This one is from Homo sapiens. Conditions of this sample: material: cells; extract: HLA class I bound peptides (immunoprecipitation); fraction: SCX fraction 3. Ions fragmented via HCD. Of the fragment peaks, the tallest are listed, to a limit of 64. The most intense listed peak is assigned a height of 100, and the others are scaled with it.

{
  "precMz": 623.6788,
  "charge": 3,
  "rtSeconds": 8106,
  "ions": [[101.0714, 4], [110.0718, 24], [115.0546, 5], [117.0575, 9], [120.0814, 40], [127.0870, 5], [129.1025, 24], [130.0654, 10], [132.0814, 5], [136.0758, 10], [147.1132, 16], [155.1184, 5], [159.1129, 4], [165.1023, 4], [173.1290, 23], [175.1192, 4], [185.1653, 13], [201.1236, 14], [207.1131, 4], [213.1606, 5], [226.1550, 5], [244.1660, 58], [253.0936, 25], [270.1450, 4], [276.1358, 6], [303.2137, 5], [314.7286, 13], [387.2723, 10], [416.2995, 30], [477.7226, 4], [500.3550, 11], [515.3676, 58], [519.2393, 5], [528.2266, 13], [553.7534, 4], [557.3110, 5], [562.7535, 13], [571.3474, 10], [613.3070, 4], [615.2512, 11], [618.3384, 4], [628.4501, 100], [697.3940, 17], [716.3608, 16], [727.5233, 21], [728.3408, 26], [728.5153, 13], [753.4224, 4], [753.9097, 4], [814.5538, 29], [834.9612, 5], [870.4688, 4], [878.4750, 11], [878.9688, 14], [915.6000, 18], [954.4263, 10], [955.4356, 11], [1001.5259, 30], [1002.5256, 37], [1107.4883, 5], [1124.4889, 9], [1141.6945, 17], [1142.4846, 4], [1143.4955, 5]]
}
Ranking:
- LSFQHDPETSVLVLRK 0.99
Cleavages seen: 13 of 15; Organism: Homo sapiens
Peak identities: 101.0714: imm Q, 110.0718: imm H, 120.0814: imm F, 129.1025: y1-H2O, 147.1132: y1, 173.1290: a2, 185.1653: internal VL-CO, 201.1236: b2, 213.1606: internal VL, 253.0936: internal HD, 276.1358: internal FQ, 303.2137: y2, 314.7286: y5²⁺, 416.2995: y3, 477.7226: b8²⁺, 515.3676: y4, 519.2393: b9-H2O²⁺, 562.7535: b10-H2O²⁺, 571.3474: y10²⁺, 613.3070: b5, 628.4501: y5, 697.3940: y12²⁺, 727.5233: y6, 728.3408: b6, 814.5538: y7, 834.9612: y14²⁺, 878.4750: y15²⁺, 878.9688: y15²⁺+i, 915.6000: y8, 954.4263: b8, 955.4356: b8+i, 1124.4889: b10-H2O, 1141.6945: y10